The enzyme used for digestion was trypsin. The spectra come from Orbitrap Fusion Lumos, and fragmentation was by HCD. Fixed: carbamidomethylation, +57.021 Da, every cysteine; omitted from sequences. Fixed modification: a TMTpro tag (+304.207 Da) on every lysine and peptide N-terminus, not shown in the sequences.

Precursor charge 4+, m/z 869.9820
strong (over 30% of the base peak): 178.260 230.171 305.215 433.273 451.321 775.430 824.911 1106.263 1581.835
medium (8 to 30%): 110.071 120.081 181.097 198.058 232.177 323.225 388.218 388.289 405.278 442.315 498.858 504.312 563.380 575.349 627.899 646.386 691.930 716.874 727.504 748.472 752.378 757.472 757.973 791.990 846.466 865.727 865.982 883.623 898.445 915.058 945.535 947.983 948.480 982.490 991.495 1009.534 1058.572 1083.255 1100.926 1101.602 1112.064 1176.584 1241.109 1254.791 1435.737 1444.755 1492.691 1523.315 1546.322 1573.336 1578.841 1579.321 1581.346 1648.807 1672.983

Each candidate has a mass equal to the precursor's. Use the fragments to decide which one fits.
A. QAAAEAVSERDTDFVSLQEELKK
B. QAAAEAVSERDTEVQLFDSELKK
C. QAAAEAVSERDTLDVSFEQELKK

Answer: A
b and y ions matched in the spectrum: 28 for A, 16 for B and 17 for C.

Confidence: 0.99
Annotated peaks:
- b13 2+, 824.911
- y1, 451.321
- whole tag, 305.215
- b1, 433.273
- b5, 775.430
- b16 2+, 991.495
- b4, 646.386
- b14 2+, 898.445
- b6, 846.466
- y3 2+, 498.858
- b2, 504.312
- b11 2+, 716.874
- b7, 945.535
- b15 2+ isotope, 948.480
- y2, 883.623
- y4 2+, 563.380
- b3, 575.349
- y10 2+, 915.058
- prec-NH3 4+, 865.727
- y8 2+, 791.990
- b15 2+, 947.983
- b22 3+, 1009.534
- prec-NH3 4+ isotope, 865.982
- immonium F, 120.081
- b20 2+, 1241.109
- b18 2+, 1112.064
- a1, 405.278
- b13, 1648.807
- b19 2+, 1176.584
- b16-H2O 2+, 982.490
- y5 2+, 627.899
- y6 2+, 691.930
- y2 2+, 442.315
- y7 2+, 748.472
- y5, 1254.791